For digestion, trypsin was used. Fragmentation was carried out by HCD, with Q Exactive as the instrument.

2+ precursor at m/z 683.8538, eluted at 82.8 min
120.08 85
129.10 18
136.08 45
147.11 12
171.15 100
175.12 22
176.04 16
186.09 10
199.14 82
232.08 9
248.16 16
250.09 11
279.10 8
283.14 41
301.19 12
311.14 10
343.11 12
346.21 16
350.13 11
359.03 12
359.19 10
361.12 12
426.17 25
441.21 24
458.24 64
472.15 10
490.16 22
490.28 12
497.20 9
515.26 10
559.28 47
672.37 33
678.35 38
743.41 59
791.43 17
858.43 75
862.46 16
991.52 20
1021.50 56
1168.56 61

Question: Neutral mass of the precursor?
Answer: In daltons, 1365.693, from (m/z − 1.00728) × 2.

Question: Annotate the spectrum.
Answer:
- 175.12: y1+
- 458.24: y4+
- 559.28: y5+
- 672.37: y6+
- 743.41: y7+
- 858.43: y8+
- 1021.50: y9+
- 1168.56: y10+
- 199.14: b2+
- 346.21: b3+
- 441.21: y4-NH3+
- 171.15: a2+
- 283.14: internal FY-CO
- 311.14: internal FY
- 350.13: internal YDA
- 426.17: internal FYD
- 497.20: internal FYDA
- 120.08: immonium F
- 136.08: immonium Y

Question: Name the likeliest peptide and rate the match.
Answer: VVFYDALTPGER (confidence 99%)

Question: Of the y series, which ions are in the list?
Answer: y1, y4, y5, y6, y7, y8, y9 and y10.

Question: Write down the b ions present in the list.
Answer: b2 and b3.